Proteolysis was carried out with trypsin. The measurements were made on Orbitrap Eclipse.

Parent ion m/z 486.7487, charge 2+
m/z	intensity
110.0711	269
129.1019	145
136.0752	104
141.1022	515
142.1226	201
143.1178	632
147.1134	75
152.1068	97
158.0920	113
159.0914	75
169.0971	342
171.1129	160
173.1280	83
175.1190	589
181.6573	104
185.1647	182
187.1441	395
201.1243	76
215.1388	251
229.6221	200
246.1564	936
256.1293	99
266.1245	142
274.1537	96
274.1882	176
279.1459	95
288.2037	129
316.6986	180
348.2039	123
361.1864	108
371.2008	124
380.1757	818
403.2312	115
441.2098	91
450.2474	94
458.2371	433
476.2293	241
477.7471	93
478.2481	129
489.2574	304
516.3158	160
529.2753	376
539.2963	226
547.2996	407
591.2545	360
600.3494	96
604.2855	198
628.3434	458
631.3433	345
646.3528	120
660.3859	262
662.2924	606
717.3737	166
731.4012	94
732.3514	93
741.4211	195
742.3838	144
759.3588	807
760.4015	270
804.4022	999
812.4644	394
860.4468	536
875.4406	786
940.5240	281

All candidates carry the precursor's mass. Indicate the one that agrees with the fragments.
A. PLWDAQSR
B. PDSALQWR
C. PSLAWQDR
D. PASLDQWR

Candidate D: PASLDQWR. b and y ions that find a matching peak: 2 for A, 4 for B, 3 for C and 8 for D.

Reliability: confident
Peak identities: y1 (175.1190), y3 (489.2574), y4 (604.2855), y5 (717.3737), y6 (804.4022), y7 (875.4406), b2 (169.0971), b3 (256.1293), y1-NH3 (158.0920), a2 (141.1022), prec-H2O 2+ (477.7471), Imm-W (159.0914)